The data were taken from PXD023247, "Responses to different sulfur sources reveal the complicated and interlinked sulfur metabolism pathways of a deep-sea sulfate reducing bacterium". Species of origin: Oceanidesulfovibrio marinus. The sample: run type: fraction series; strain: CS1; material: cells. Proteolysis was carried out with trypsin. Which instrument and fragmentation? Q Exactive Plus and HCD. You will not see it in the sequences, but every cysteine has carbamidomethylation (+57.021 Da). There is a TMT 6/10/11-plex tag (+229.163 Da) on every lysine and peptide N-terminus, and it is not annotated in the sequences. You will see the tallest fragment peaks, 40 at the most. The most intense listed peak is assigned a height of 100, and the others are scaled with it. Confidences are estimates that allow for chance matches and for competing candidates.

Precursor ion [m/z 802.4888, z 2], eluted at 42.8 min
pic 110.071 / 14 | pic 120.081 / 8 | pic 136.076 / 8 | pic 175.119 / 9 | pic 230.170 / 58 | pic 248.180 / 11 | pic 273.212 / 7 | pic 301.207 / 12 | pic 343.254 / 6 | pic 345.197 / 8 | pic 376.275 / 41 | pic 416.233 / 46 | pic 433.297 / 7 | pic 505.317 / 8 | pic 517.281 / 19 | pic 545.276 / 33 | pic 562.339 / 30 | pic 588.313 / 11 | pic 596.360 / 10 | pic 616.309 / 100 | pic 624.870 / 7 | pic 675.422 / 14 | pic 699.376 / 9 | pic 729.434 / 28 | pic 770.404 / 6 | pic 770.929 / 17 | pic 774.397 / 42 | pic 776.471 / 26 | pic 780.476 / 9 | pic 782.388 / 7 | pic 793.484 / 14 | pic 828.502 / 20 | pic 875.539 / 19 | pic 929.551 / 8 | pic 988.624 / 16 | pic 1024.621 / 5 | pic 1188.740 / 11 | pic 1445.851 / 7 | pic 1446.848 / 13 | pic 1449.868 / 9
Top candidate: ADTVIVTLGEK 99%
PTMs: only the fixed ones
Calculated mass: 1602.9598 Da
Backbone bonds with an ion: 10 of 10
Source protein: Carbohydrate kinase family protein (DQK91_09390, A0A6P1ZHZ5)
Neutral mass: 1602.963 Da
Order not fixed by the main ion series: none
Assigned peaks:
230.170 whole tag
273.212 a1
301.207 b1
376.275 y1
416.233 b2
505.317 y2
517.281 b3
562.339 y3
675.422 y4
729.434 b5
776.471 y5
793.484 precursor-H2O++
828.502 b6
875.539 y6
929.551 b7
988.624 y7
1024.621 b8-H2O
1188.740 y9